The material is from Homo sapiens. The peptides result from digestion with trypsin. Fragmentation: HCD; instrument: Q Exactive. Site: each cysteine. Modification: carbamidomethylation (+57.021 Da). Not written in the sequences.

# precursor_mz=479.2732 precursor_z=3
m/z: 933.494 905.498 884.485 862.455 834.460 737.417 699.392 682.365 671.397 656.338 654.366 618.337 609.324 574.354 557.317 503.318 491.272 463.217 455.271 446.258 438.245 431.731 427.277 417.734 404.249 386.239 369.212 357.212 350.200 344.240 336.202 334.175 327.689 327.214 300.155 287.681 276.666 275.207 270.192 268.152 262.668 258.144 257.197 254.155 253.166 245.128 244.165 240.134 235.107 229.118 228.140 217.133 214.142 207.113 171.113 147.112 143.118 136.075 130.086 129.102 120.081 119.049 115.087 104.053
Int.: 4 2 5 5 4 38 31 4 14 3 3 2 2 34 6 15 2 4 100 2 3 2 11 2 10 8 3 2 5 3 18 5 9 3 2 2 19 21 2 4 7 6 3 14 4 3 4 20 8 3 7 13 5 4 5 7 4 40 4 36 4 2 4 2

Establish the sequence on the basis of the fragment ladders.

The 3+ precursor ion, m/z 479.2732, has neutral mass 1434.798 Da.

The y-ion series, read from the C-terminus, with a start of 19.018 (water plus a proton):
y1 147.112: +128.094 = K
y2 275.207: +128.095 = K
y3 404.249: +129.042 = E
y4 503.318: +99.069 = V
y5 574.354: +71.036 = A
y6 737.417: +163.063 = Y
y7 884.485: +147.068 = F
Mass difference, last y ion to MH+: 551.32 = unidentified residues

b series read N-terminus first; origin at a proton (1.007):
b2 270.192: +269.185 = a gap that fits L/I + R (order open)
b3 327.214: +57.022 = G
b4 455.271: +128.057 = Q
b6 699.392: +244.121 = a gap that fits F + P, or L/I + M (order open)
b7 862.455: +163.063 = Y
b8 933.494: +71.039 = A

The complement of y 884.485 lies 97.06 from b 455.271: P

That gives [269.185 Da]GQPFYAVEKK; these steps do not settle the rest.

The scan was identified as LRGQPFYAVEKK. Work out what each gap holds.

The gap of 269.185 is LR, calculated 269.185.
Total: 1434.798 Da calculated, 1434.798 Da from the precursor.

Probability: 99%
Labelled peaks: {"y1": 147.112, "y2": 275.207, "y3": 404.249, "y4": 503.318, "y5": 574.354, "y5²⁺": 287.681, "y6": 737.417, "y6²⁺": 369.212, "y7": 884.485, "y8²⁺": 491.272, "b2": 270.192, "b3": 327.214, "b4": 455.271, "b4²⁺": 228.140, "b5²⁺": 276.666, "b6": 699.392, "b6²⁺": 350.200, "b7": 862.455, "b7²⁺": 431.731, "b8": 933.494, "y1-H2O": 129.102, "y1-NH3": 130.086, "y2-H2O": 257.197, "y3-H2O": 386.239, "b2-NH3": 253.166, "b4-NH3": 438.245, "b5-NH3²⁺": 268.152, "b6-NH3": 682.365, "a4": 427.277, "a6": 671.397, "a7": 834.460, "a8": 905.498, "int(AV-CO)": 143.118, "int(AV)": 171.113, "int(YA-CO)": 207.113, "int(PF-CO)": 217.133, "int(VE)": 229.118, "int(YA)": 235.107, "int(EK-H2O)": 240.134, "int(PF)": 245.128, "int(EK)": 258.144, "int(AVE)": 300.155, "int(YAV)": 334.175, "int(VEK)": 357.212, "int(YAVE)": 463.217, "imm F": 120.081, "imm Y": 136.075}